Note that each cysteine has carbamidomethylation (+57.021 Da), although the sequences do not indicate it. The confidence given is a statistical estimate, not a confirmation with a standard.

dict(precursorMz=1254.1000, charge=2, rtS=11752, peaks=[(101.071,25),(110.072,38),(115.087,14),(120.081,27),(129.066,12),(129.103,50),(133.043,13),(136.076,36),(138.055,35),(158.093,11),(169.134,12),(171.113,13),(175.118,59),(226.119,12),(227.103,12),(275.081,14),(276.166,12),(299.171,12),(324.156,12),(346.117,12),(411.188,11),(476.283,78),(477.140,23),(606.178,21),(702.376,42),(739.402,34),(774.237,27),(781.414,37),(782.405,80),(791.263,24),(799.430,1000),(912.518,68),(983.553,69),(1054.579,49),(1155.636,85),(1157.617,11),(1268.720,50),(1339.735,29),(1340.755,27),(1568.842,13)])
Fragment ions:
175.118  y1 +R
276.166  y2 +T
476.283  y4 +SL
702.376  y6 +PE
799.430  y7 +P
912.518  y8 +I
983.553  y9 +A
1054.579  y10 +A
1155.636  y11 +T
1268.720  y12 +L
1568.842  y15 +TQA
346.117  b3 +ANC
791.263  b7
781.414  y7-H2O
782.405  y7-NH3
774.237  b7-NH3
158.093  a2
227.103  PE internal
275.081  NC internal
324.156  PPE internal
411.188  PPES internal
477.140  NCSD internal
101.071  imm. Q
120.081  imm. F
133.043  imm. C(cam)
Best hit: ANCSDNEFTQALTAAIPPESLTR picked at isotope +1
Probability: 90%
Modified residues: only the fixed ones; Formula: C105H168N30O39S; Calculated mass: 2505.1806 Da; Matched intensity: 84%; Bonds covered: 13 of 22; Observed mass: 2506.185 Da (M+1 peak); Residues the ladder does not order: A1-C3, S4-E7, T9-A11, P18-E19, S20-L21

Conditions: Taxon: Homo sapiens. Experimental condition: material: peripheral blood mononuclear cells; treatment: inflammatory stimulation plus dexamethasone; extract: nuclear proteins; method: Q Exactive LC-MS/MS. The enzyme used for digestion was trypsin. Fragment ions were generated by HCD.